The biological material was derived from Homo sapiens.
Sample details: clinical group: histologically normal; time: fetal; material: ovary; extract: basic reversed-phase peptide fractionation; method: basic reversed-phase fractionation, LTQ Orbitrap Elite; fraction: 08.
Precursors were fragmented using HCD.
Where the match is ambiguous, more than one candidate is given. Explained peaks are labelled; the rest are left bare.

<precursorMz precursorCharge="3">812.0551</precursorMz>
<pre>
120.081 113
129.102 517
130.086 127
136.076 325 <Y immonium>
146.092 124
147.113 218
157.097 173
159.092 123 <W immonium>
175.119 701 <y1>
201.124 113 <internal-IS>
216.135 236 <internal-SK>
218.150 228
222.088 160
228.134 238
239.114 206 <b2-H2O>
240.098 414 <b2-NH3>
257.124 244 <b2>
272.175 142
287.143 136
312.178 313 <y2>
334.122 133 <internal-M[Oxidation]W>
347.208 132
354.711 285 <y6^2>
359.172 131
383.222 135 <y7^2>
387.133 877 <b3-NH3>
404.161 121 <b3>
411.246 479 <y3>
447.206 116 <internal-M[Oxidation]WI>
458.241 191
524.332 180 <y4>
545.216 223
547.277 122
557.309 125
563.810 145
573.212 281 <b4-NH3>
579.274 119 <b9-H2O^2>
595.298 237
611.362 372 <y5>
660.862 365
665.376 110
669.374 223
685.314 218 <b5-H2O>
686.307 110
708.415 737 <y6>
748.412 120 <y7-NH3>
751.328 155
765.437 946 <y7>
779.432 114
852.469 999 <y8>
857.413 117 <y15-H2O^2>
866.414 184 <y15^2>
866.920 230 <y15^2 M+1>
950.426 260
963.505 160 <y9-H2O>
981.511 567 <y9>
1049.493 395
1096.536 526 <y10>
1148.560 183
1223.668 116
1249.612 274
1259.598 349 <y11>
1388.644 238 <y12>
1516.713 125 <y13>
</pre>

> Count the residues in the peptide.
Its length is 20 residues.

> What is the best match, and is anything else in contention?
QQM[Oxidation]WISKQEYDESGPSIVHR (99%)

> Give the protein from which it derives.
Actin, cytoplasmic 2 (ACTG1, P63261), residues 353 to 372; the same sequence is also encoded elsewhere (other genes: 6).

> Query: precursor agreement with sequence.
Theoretical m/z 812.0534; mass error +2.1 ppm.